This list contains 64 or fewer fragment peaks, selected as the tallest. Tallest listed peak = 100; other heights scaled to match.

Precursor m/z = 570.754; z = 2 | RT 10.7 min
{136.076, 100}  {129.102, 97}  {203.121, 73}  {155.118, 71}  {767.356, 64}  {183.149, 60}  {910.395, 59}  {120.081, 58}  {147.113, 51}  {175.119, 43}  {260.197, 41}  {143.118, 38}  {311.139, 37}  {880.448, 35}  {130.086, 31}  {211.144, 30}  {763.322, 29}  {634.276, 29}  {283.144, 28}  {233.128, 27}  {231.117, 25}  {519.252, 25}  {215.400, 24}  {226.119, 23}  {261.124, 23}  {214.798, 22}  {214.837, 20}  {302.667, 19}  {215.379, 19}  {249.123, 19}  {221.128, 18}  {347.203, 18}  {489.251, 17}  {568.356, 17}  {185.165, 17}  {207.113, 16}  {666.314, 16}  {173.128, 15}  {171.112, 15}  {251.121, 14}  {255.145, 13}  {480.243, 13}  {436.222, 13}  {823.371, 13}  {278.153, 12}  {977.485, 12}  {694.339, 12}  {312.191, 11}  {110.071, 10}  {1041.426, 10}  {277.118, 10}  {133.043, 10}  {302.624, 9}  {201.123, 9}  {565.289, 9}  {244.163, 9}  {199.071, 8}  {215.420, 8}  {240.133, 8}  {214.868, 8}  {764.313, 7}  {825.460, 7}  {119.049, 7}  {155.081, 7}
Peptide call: VMFEDGDTAR (confidence 99%)
Elemental formula: C47H73N13O18S
Matched intensity: 24%
Bond coverage: 7 of 9
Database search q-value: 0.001
Protein: Sec16 Sec23-binding domain-containing protein (LOC100831214, A0A0Q3KUN7)
Stretches of unproven order: G6-D7, T8-A9
Fragment annotation:
mz,ion
120.081,Imm-F
175.119,y1
203.121,a2
231.117,b2
251.121,y5-H2O^2+
347.203,y3
519.252,y5
634.276,y6
763.322,y7
910.395,y8
1041.426,y9

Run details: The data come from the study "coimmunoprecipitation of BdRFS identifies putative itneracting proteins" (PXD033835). The origin of the sample is Brachypodium distachyon. Sample conditions: material: leaf; health: healthy; extract: co-immunoprecipitation eluate, in-gel trypsin digest. enzyme=trypsin. These are HCD spectra acquired on Q Exactive HF.